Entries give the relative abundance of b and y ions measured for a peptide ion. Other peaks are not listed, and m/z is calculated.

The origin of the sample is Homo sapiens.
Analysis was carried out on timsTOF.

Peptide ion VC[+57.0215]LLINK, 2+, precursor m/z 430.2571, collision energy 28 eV
(260.1064 43) b(2);
(261.1557 39) y(2);
(373.1904 31) b(3);
(374.2398 100) y(3);
(486.2745 46) b(4);
(487.3239 45) y(4);
(599.3585 54) b(5);
(600.4079 41) y(5);
(760.4386 87) y(6)

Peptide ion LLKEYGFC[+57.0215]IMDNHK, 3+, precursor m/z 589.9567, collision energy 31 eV
(398.2146 90) y(3);
(459.2020 71) y(7)++;
(484.3130 53) b(4);
(513.2416 48) y(4);
(561.2469 58) y(9)++;
(644.2820 100) y(5);
(647.3763 24) b(5);
(704.3978 47) b(6);
(757.3661 86) y(6);
(771.3474 91) y(12)++;
(851.4662 92) b(7);
(917.3968 44) y(7);
(1011.4968 34) b(8);
(1124.5809 34) b(9)

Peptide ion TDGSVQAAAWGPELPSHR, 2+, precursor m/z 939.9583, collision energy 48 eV
(361.1354 54) b(4);
(460.2038 81) b(5);
(496.2627 53) y(4);
(588.2624 86) b(6);
(609.3467 47) y(5);
(659.2995 22) b(7);
(730.3366 31) b(8);
(738.3893 38) y(6);
(801.3737 49) b(9);
(835.4421 100) y(7);
(892.4636 40) y(8);
(987.4531 53) b(10);
(1078.5428 79) y(9);
(1149.5800 41) y(10);
(1220.6171 72) y(11);
(1291.6542 67) y(12)

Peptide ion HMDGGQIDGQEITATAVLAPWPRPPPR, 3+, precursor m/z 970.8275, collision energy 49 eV
(269.1067 63) b(2);
(360.2192 35) y(6)++;
(384.1336 58) b(3);
(441.1551 23) b(4);
(453.2589 26) y(7)++;
(466.2773 74) y(4);
(498.1765 38) b(5);
(501.7852 46) y(8)++;
(537.3038 28) y(9)++;
(584.7380 29) b(11)++;
(593.8458 58) y(10)++;
(626.2351 40) b(6);
(643.3800 22) y(11)++;
(678.8986 32) y(12)++;
(691.8039 3) b(13)++;
(719.4311 14) y(6);
(739.3192 29) b(7);
(764.9410 25) y(14)++;
(813.3649 17) b(16)++;
(815.4648 18) y(15)++;
(854.3461 9) b(8);
(862.8990 25) b(17)++;
(872.0068 34) y(16)++;
(911.3676 21) b(9);
(936.5281 21) y(17)++;
(1000.5574 23) y(18)++;
(1002.5632 16) y(8);
(1029.0681 100) y(19)++;
(1039.4261 17) b(10);
(1073.6003 19) y(9);
(1086.5817 37) y(20)++;
(1143.1237 29) y(21)++;
(1186.6843 11) y(10);
(1207.1530 27) y(22)++;
(1223.1027 55) b(23)++;
(1235.6637 23) y(23)++;
(1264.1744 44) y(24)++;
(1281.5529 9) b(12);
(1321.6879 47) y(25)++;
(1382.6005 15) b(13);
(1387.2081 14) y(26)++

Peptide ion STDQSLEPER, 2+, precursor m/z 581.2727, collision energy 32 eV
(401.2143 43) y(3);
(519.2045 18) b(5);
(530.2569 57) y(4);
(643.3409 21) y(5);
(730.3730 100) y(6);
(858.3840 36) b(8);
(858.4316 52) y(7);
(973.4585 43) y(8)

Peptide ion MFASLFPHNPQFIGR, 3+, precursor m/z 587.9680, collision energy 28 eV
(279.1162 9) b(2);
(350.1533 17) b(3);
(416.2272 24) y(7)++;
(484.7567 3) y(8)++;
(492.2929 23) y(4);
(533.2831 25) y(9)++;
(606.8173 14) y(10)++;
(706.8753 64) y(12)++;
(717.4042 10) y(6);
(742.3939 100) y(13)++;
(815.9281 6) y(14)++;
(931.4495 3) b(8);
(1065.5588 21) y(9)

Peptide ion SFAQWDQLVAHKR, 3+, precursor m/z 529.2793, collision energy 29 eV
(235.1077 49) b(2);
(303.2139 68) y(2);
(306.1448 75) b(3);
(426.2641 92) y(7)++;
(440.2728 90) y(3);
(483.7776 48) y(8)++;
(511.3099 67) y(4);
(576.8173 70) y(9)++;
(610.3784 7) y(5);
(640.8466 84) y(10)++;
(642.3120 86) b(11)++;
(676.3651 56) y(11)++;
(723.4624 76) y(6);
(749.8993 100) y(12)++;
(851.5210 52) y(7);
(966.5479 42) y(8);
(1152.6272 42) y(9)

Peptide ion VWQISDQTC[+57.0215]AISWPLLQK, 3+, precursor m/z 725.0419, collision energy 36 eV
(388.2554 23) y(3);
(414.2136 100) b(3);
(598.3923 33) y(5);
(784.4716 55) y(6);
(857.4152 27) b(7);
(871.5036 86) y(7)

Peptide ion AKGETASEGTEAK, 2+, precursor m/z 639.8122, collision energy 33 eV
(386.2034 27) b(4);
(505.2617 59) y(5);
(558.2882 100) b(6);
(634.3043 89) y(6);
(645.3203 68) b(7);
(721.3363 50) y(7);
(792.3734 46) y(8);
(893.4211 41) y(9);
(932.4319 38) b(10);
(1022.4637 74) y(10);
(1079.4851 47) y(11)

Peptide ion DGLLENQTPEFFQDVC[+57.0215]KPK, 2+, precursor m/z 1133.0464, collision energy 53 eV
(286.1397 76) b(3);
(528.2664 30) b(5);
(532.2912 55) y(4);
(631.3596 50) y(5);
(642.3093 100) b(6);
(770.3679 47) b(7);
(871.4156 88) b(8);
(1021.5135 26) y(8);
(1097.5110 62) b(10);
(1391.6478 50) b(12)

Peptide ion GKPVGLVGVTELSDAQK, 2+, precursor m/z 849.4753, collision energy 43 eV
(283.1765 66) b(3);
(461.2354 100) y(4);
(548.2675 35) y(5);
(552.3504 38) b(6);
(651.4188 78) b(7);
(661.3515 49) y(6);
(790.3941 20) y(7);
(807.5087 56) b(9);
(891.4418 37) y(8);
(990.5102 46) y(9);
(1037.5990 16) b(11);
(1047.5317 54) y(10);
(1146.6001 17) y(11);
(1316.7056 35) y(13);
(1352.7421 29) b(14);
(1423.7792 7) b(15)

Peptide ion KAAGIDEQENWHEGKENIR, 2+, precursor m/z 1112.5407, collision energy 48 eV
(556.3090 60) b(6);
(716.4050 100) y(6);
(813.4101 36) b(8);
(942.4527 58) b(9);
(982.5065 92) y(8);
(1056.4956 32) b(10);
(1282.6287 29) y(10);
(1411.6713 45) y(11)